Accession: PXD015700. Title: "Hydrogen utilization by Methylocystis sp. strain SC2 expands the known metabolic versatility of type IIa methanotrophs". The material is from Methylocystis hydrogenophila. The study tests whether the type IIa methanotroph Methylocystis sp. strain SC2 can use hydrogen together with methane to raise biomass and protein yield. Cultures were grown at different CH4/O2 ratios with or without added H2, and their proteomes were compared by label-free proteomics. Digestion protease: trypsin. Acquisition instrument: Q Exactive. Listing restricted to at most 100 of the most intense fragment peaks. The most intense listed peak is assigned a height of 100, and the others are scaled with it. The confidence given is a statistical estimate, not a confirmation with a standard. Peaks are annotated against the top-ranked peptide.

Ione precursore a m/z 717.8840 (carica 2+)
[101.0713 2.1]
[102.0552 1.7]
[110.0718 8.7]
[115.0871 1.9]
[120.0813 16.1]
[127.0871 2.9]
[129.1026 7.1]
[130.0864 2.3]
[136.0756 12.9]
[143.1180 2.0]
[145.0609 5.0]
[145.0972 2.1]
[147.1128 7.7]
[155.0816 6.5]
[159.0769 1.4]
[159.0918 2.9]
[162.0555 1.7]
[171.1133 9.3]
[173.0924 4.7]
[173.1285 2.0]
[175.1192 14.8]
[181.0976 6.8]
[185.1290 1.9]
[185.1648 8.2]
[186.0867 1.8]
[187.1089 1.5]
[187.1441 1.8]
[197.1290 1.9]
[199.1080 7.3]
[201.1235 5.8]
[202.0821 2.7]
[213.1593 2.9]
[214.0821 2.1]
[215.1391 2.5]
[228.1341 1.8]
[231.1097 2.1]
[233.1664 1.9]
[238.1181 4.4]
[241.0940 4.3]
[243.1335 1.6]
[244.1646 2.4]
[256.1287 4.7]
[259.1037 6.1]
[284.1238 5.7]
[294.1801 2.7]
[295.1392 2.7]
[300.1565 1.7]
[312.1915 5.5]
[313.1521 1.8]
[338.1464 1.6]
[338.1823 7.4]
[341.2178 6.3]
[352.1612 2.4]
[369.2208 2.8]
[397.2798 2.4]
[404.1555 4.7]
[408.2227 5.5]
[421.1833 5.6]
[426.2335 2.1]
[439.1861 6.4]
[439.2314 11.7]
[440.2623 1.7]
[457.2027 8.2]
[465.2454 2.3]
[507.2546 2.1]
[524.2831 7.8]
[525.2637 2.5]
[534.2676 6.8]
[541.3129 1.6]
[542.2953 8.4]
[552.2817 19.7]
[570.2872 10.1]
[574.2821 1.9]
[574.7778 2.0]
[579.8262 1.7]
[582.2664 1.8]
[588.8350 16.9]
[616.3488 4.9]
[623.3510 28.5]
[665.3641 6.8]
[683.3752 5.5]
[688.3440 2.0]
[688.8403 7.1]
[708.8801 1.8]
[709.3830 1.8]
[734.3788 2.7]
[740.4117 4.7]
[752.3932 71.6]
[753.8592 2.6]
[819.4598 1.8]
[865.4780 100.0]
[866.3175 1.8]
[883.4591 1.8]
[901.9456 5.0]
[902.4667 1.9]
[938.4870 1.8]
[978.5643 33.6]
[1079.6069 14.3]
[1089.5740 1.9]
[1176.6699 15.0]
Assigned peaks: 175.1192 (y1 +R), 338.1823 (y2 +Y), 439.2314 (y3 +T), 623.3510 (y5 +AL), 752.3932 (y6 +E), 865.4780 (y7 +I), 978.5643 (y8 +L), 1079.6069 (y9 +T), 1176.6699 (y10 +P), 588.8350 (y10++), 145.0609 (b2 +SG), 202.0821 (b3 +G), 259.1037 (b4 +G), 457.2027 (b6 +PT), 570.2872 (b7 +L), 683.3752 (b8 +I), 883.4591 (b10 +EA), 734.3788 (y6-H2O), 579.8262 (y10-H2O++), 241.0940 (b4-H2O), 338.1464 (b5-H2O), 552.2817 (b7-H2O), 665.3641 (b8-H2O), 231.1097 (a4), 542.2953 (a7), 708.8801 (p-H2O++), 127.0871 (int GP-CO), 155.0816 (int GP), 171.1133 (int PT-CO), 181.0976 (int PT-H2O), 185.1290 (int AL), 187.1441 (int TL-CO), 197.1290 (int TL-H2O), 199.1080 (int PT), 215.1391 (int TL), 238.1181 (int GPT-H2O), 243.1335 (int IE), 256.1287 (int GPT), 294.1801 (int PTL-H2O), 312.1915 (int PTL), 313.1521 (int GGPT), 102.0552 (imm E), 136.0756 (imm Y), 709.3830 (p-H2O++ 13C)
Possible identities:
- SGGGPTLIEALTYR	0.99
Modifications: none; Calculated monoisotopic mass: 1433.7514 Da; Explained intensity: 70%; Backbone bonds with an ion: 12 of 13; Source protein: Pyruvate dehydrogenase E1 component subunit alpha (pdhA, A0ABX6EJS4); Residues: 246-259; Measured neutral mass: 1433.753 Da; Order not fixed by the main ion series: S1-G2